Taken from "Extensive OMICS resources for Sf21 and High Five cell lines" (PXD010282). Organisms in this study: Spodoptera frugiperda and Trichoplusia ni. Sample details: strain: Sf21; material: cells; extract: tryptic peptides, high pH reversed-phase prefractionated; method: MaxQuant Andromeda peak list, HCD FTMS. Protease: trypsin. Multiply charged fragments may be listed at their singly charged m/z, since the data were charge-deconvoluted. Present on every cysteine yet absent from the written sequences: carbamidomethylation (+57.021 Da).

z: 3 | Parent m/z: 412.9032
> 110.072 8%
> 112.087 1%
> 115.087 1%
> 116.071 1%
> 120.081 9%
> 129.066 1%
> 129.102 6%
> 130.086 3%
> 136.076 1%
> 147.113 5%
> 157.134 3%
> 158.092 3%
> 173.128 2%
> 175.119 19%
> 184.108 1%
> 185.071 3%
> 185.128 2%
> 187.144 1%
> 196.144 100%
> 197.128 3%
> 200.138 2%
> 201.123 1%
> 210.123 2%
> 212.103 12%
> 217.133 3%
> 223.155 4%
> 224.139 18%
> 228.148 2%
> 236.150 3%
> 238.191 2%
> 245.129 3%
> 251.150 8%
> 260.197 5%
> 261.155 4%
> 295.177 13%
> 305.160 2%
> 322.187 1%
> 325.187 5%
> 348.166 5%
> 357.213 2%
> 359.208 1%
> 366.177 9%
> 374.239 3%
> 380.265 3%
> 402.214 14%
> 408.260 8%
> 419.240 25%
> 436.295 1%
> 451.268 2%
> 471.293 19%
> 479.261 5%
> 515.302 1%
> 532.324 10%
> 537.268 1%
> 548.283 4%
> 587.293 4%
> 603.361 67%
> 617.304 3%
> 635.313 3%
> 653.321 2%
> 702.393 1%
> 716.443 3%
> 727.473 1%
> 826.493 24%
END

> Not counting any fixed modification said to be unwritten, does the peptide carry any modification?
No modifications to list.

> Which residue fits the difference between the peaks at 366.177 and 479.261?
The gap is 113.084, which matches leucine or isoleucine (L/I), residue mass 113.084.

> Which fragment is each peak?
147.113 = y1 +K, 260.197 = y2 +L, 374.239 = y3 +N, 471.293 = y4 +P, 236.150 = y4 2+, 251.150 = b2 +HL, 366.177 = b3 +D, 479.261 = b4 +L, 653.321 = b6 +SS, 129.102 = y1-H2O, 130.086 = y1-NH3, 357.213 = y3-NH3, 348.166 = b3-H2O, 548.283 = b5-H2O, 635.313 = b6-H2O, 223.155 = a2, 451.268 = a4, 110.072 = immonium H

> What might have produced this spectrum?
HLDLSSIPNLK
How sure: 0.99

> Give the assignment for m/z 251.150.
You are looking at b2 at m/z 251.150, which corresponds to the first 2 residues (HL), charge 1+.

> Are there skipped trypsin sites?
No.

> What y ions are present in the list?
y1, y2, y3 and y4.

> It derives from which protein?
Cullin-associated NEDD8-dissociated protein 1 (LOC118274220, A0A2H1WDM1, Spodoptera frugiperda), residues 864 to 874; the same sequence is also encoded elsewhere (other genes: 1).